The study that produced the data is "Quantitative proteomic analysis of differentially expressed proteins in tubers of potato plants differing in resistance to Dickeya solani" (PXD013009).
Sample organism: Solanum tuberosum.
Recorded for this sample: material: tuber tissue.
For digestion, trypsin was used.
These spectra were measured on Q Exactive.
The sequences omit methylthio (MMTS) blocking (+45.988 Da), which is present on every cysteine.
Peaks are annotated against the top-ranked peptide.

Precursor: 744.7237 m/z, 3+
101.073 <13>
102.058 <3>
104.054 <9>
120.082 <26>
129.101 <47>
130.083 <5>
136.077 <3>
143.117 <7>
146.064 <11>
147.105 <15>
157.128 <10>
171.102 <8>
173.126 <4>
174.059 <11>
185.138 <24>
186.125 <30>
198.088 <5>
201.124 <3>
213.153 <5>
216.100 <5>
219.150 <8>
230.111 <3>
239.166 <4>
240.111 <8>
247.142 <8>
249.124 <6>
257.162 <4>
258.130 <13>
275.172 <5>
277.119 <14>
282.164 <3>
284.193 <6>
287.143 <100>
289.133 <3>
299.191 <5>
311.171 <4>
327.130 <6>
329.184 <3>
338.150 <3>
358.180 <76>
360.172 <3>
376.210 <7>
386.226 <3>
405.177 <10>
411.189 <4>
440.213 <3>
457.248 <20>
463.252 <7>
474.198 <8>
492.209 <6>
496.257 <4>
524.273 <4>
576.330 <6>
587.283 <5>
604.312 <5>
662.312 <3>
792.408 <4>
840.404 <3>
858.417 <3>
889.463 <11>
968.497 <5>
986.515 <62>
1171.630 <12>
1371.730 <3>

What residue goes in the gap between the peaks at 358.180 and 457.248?
The observed gap, 99.068, agrees with the residue mass of valine (V), 99.068.

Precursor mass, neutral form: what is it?
2231.149 Da, which is the difference m/z − 1.00728 multiplied by 3.

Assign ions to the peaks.
275.172	y2
463.252	y4
576.330	y5
792.408	y7
889.463	y8
986.515	y9
1171.630	y11
1371.730	y13
174.059	b1
287.143	b2
358.180	b3
457.248	b4
604.312	b5
129.101	y1-H2O
257.162	y2-H2O
968.497	y9-H2O
146.064	a1
186.125	int(GK)
198.088	int(QS-H2O)
201.124	int(SI)
216.100	int(QS)
219.150	int(VF-CO)
247.142	int(VF)
249.124	int(FE-CO)
277.119	int(FE)
311.171	int(QSI-H2O)
329.184	int(QSI)
405.177	int(FEQ)
411.189	int(PPSE)
492.209	int(FEQS)
524.273	int(PPSEL)
104.054	Imm-M
120.082	Imm-F

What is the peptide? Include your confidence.
[+42.0106]-MLAVFEQSIGKPPSELSTQK
Match probability: 99%

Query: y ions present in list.
y2, y4, y5, y7, y8, y9, y11 and y13.

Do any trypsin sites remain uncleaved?
No.

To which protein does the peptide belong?
DUF3700 domain-containing protein (KY290_014570, A0ABQ7VQ20), residues 1 to 20; the same sequence is also encoded elsewhere (other genes: 1).